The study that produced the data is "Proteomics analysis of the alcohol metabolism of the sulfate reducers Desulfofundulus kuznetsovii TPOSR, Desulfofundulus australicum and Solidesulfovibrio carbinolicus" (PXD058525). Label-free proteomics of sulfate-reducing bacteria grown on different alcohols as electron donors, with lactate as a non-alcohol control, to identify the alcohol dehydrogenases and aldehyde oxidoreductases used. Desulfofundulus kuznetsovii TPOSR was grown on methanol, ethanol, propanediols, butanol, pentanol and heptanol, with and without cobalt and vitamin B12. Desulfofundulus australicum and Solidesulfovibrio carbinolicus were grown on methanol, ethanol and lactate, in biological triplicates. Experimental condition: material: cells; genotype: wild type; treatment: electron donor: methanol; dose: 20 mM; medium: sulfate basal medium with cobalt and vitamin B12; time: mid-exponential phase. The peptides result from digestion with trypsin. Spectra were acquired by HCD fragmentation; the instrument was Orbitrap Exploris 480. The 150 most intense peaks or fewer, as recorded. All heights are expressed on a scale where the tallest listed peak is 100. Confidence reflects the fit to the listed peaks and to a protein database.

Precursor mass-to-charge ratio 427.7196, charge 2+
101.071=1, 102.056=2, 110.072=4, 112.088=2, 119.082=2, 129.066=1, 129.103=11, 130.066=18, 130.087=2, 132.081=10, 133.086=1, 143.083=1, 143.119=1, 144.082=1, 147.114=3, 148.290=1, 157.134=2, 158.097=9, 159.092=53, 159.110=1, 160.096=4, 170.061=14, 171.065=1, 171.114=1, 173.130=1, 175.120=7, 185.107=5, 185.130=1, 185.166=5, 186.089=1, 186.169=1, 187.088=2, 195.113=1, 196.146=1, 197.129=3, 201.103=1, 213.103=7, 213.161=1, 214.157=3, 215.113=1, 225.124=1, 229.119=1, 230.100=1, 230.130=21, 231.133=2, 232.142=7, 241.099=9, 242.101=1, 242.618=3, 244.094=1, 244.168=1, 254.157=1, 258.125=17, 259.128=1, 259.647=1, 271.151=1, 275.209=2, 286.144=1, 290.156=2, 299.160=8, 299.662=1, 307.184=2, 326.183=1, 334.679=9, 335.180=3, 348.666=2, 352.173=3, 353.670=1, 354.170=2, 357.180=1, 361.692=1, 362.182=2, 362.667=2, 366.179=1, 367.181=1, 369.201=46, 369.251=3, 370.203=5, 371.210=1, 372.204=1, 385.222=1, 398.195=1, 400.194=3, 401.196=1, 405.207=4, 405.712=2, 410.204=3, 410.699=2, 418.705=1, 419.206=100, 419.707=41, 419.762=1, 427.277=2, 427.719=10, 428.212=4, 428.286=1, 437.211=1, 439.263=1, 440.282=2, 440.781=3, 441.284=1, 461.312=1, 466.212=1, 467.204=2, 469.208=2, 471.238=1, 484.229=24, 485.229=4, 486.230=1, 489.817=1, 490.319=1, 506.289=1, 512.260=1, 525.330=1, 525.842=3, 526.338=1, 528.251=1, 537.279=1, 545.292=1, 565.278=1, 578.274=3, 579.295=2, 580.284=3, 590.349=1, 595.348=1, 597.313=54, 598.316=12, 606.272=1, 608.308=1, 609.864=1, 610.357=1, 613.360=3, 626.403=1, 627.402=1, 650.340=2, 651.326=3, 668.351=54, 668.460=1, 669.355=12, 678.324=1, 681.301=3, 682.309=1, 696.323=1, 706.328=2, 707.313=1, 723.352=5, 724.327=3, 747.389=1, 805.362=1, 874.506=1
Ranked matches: {"WALDHGR": "very high, 99%"}
Calculated monoisotopic mass: 853.4195 Da | Mass error: +6.0 ppm | Explained intensity: 69% | Bonds covered: 6 of 6 | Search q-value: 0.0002 | Neutral mass: 853.425 Da | Order not fixed by the main ion series: none
Labelled peaks: 110.072 -> imm. H; 112.088 -> imm. R-17; 157.134 -> int AL-28; 159.092 -> imm. W; 160.096 -> imm. W iso1; 175.120 -> y1; 185.130 -> int AL; 215.113 -> y2-17; 229.119 -> int LD; 230.130 -> a2; 231.133 -> a2 iso1; 232.142 -> y2; 242.618 -> y4^2; 258.125 -> b2; 259.128 -> b2 iso1; 290.156 -> y5-18^2; 299.160 -> y5^2; 299.662 -> y5^2 iso1; 334.679 -> y6^2; 335.180 -> y6^2 iso1; 352.173 -> y3-17; 366.179 -> int LDH; 369.201 -> y3; 370.203 -> y3 iso1; 371.210 -> y3 iso2; 419.206 -> p-17^2; 419.707 -> p-17^2 iso1; 427.719 -> p^2; 467.204 -> y4-17; 484.229 -> y4; 485.229 -> y4 iso1; 486.230 -> y4 iso2; 580.284 -> y5-17; 597.313 -> y5; 598.316 -> y5 iso1; 650.340 -> y6-18; 651.326 -> y6-17; 668.351 -> y6; 669.355 -> y6 iso1